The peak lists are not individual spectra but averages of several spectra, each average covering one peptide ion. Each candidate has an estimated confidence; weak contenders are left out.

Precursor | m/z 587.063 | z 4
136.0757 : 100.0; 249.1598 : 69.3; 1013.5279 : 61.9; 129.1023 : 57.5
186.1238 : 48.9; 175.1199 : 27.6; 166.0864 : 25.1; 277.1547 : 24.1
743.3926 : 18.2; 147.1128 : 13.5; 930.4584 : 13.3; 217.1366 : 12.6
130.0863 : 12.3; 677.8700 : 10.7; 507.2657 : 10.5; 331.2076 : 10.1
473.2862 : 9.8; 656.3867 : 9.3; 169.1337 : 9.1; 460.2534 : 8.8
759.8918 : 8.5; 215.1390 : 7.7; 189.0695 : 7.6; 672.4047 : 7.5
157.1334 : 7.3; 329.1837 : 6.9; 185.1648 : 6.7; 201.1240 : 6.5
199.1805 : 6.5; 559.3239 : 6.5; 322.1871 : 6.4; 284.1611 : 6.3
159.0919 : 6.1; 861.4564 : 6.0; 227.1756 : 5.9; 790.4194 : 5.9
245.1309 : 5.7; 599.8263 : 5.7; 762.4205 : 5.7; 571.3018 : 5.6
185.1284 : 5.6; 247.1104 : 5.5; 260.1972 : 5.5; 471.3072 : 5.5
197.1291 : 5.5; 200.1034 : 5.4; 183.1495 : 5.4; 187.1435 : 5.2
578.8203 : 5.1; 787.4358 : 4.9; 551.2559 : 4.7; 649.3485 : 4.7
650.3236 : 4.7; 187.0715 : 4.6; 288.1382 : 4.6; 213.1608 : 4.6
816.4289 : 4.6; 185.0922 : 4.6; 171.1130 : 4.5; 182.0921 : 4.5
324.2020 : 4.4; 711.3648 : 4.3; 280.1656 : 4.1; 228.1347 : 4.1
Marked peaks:
* 175.1199 = y1+ +R
* 331.2076 = y3+ +GV
* 460.2534 = y4+ +E
* 559.3239 = y5+ +V
* 280.1656 = y5++
* 672.4047 = y6+ +L
* 787.4358 = y7+ +D
* 1013.5279 = y9+ +PE
* 507.2657 = y9++
* 571.3018 = y10++ +K
* 599.8263 = y11++ +G
* 649.3485 = y12++ +V
* 677.8700 = y13++ +G
* 187.0715 = b2+ +AD
* 136.0757 = imm Y
Top candidate: ADKPRYLM(+15.99)GVGKPEDLVEGVR
Posterior probability: 99%
Calculated mass: 2344.2209 Da | Bond coverage: 12 of 20 | From protein: Queuine tRNA-ribosyltransferase (tgt, P0A847) | Residues: 237-257 | Taxon: Escherichia coli

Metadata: The biological material was derived from Escherichia coli. The technique used to fragment the peptides was HCD.